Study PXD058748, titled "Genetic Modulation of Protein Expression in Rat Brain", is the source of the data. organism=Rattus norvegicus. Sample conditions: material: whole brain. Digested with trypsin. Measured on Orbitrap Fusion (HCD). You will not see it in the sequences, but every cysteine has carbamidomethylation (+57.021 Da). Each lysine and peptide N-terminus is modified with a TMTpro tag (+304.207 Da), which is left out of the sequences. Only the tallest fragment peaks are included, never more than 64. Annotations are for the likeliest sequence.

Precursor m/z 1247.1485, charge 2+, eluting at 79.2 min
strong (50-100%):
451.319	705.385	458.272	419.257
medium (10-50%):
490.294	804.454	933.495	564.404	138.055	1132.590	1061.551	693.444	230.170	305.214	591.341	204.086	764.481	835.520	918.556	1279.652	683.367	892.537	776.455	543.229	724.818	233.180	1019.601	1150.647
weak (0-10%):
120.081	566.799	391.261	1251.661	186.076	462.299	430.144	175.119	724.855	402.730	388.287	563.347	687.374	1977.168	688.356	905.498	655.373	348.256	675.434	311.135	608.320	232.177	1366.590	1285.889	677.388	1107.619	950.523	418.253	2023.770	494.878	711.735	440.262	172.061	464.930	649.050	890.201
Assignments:
- 120.081: immonium F
- 305.214: cleaved tag
- 391.261: a1
- 419.257: b1
- 451.319: y1
- 462.299: a2
- 490.294: b2
- 563.347: a3
- 564.404: y2
- 591.341: b3
- 675.434: y3-H2O
- 677.388: a4
- 687.374: b4-H2O
- 688.356: b4-NH3
- 693.444: y3
- 705.385: b4
- 764.481: y4
- 776.455: a5
- 804.454: b5
- 835.520: y5
- 905.498: a6
- 918.556: y6-CH4SO
- 933.495: b6
- 1019.601: y7-CH4SO
- 1061.551: b7
- 1132.590: b8
- 1150.647: y8-CH4SO
- 1251.661: a9
- 1279.652: b9
Candidate: NATNVEQAFMTM[+15.9949]AAEIK - weak, 50%; or NATNVEQAFM[+15.9949]TMAAEIK - weak, 50%
Too few site-determining ions to place the modification firmly.
Neutral mass: 2492.282 Da